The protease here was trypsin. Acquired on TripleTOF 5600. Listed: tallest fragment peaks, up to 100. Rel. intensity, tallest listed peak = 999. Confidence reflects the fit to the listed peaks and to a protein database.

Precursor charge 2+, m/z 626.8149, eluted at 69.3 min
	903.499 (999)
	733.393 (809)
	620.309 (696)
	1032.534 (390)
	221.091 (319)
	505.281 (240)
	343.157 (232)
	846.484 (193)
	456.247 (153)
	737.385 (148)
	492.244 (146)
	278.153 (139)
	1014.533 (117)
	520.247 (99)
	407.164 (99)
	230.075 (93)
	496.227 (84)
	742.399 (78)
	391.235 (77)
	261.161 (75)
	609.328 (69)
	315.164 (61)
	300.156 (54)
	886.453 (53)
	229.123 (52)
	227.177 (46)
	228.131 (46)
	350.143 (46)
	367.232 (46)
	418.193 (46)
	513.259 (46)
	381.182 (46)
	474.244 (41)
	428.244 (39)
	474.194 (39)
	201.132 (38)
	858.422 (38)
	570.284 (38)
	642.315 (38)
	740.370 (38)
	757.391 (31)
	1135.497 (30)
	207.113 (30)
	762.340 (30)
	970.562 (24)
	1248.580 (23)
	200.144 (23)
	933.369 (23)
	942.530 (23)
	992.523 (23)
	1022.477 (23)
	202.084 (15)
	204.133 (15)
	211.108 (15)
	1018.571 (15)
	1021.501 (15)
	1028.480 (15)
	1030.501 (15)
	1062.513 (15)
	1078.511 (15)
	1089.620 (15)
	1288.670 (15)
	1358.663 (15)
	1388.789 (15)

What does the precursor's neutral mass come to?
1251.615 Da, from (m/z − 1.00728) × 2.

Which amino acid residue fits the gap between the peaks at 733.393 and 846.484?
Gap: 113.091 | Match: leucine or isoleucine (L/I) | Residue mass: 113.084

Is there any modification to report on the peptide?
No, nothing to report.

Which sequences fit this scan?
GYEGLIDNLMK
Chance of being right: 0.99

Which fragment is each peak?
903.50 = y8, 733.39 = y6, 620.31 = y5, 1032.53 = y9, 221.09 = b2, 505.28 = y4, 846.48 = y7, 456.25 = int LIDN, 492.24 = a5, 278.15 = y2, 1014.53 = y9-H2O, 520.25 = b5, 391.24 = y3, 300.16 = int EGL, 886.45 = y8-NH3, 227.18 = int LI

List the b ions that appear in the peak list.
b2 and b5.

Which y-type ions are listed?
y2, y3, y4, y5, y6, y7, y8 and y9.

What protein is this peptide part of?
Polyamine oxidase (GSONMT00034131001, A0A060Y2S9), residues 220 to 230.